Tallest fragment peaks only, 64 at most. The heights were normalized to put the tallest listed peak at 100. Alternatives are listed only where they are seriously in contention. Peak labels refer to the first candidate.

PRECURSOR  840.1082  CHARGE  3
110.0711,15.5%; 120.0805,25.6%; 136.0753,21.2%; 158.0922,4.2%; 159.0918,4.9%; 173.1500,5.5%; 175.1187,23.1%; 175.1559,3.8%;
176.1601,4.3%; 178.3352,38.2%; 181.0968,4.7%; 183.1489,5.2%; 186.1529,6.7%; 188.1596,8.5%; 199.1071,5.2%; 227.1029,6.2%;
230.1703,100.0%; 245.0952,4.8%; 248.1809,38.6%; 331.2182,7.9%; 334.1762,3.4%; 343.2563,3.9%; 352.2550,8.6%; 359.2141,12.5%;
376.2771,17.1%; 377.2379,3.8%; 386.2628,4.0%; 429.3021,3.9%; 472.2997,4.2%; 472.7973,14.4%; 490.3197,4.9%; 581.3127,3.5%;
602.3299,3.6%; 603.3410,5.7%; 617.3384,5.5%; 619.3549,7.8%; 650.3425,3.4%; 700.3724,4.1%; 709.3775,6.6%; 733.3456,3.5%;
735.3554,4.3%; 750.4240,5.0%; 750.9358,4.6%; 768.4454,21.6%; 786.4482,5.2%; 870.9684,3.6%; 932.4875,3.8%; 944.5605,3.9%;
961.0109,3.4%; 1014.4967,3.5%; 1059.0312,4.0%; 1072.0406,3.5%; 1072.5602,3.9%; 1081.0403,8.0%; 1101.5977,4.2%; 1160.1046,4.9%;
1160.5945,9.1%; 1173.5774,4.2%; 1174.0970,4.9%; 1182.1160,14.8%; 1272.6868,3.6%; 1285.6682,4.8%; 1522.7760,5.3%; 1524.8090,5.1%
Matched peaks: 175.1187 (y1); 768.4454 (y6); 1285.6682 (y11); 359.2141 (b1); 472.2997 (b2); 472.7973 (b4++); 617.3384 (b6++); 709.3775 (b8++); 961.0109 (b13++); 158.0922 (y1-NH3); 581.3127 (y4-NH3); 1072.0406 (y16-NH3++); 700.3724 (b8-H2O++); 331.2182 (a1); 334.1762 (internal-GLY); 120.0805 (imm. F); 136.0753 (imm. Y); 230.1703 (whole tag)
Possible sequences:
1. [TMT6plex]-EIK[TMT6plex]DEC[Carbamidomethyl]PSAFDGLYFLR	almost certain
Molecular formula: C109[13C]8H178N24[15N]2O33S; Theoretical neutral mass: 2517.2979 Da; Error: +1.9 ppm; Bond coverage: 8 of 16; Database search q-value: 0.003; Source protein: Intelectin-1 (ITLN1, Q8WWA0)

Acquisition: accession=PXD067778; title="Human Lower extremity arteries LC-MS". Organism of origin: Homo sapiens. Experimental condition: material: lower extremity artery. Enzymatic digestion was performed using trypsin. Tandem mass spectra were obtained on TripleTOF 5600 by means of HCD fragmentation.